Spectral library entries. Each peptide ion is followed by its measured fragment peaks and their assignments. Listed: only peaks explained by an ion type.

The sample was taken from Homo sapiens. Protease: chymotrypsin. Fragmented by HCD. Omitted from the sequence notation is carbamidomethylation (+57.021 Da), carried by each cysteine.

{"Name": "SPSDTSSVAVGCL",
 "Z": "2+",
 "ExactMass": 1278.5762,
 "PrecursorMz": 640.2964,
 "ions": [[133.043, 67, "C(cam) immonium"], [185.092, 22, "b2"], [292.132, 100, "y2"], [349.154, 34, "y3"], [488.198, 25, "b5"], [761.329, 22, "b8"], [814.358, 28, "b9-H2O"], [832.367, 68, "b9"]]}
Chance of being right: 99%

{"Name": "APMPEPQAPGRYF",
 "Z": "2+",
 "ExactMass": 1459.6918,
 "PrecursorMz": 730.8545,
 "ions": [[136.075, 5, "Y immonium"], [141.102, 15, "a2"], [166.086, 3, "y1"], [169.097, 32, "b2"], [199.107, 6, "internal PE-CO"], [201.105, 8, "internal PM-CO"], [226.118, 8, "internal PQ"], [227.102, 18, "internal PE"], [229.100, 8, "internal PM"], [282.127, 10, "b3-H2O"], [297.155, 5, "internal PQA"], [300.137, 6, "b3"], [358.143, 6, "internal MPE"], [459.726, 3, "y8-NH3 2+"], [468.240, 45, "y8 2+"], [523.251, 3, "internal PEPQA"], [526.233, 7, "b5"], [572.284, 3, "y10-H2O 2+"], [581.288, 17, "y10 2+"], [639.325, 30, "y5"], [646.808, 6, "y11 2+"], [695.335, 5, "y12 2+"], [710.362, 18, "y6"], [838.420, 5, "y7"], [935.473, 90, "y8"], [1064.515, 13, "y9"], [1161.568, 100, "y10"], [1292.607, 25, "y11"]]}
Chance of being right: 99%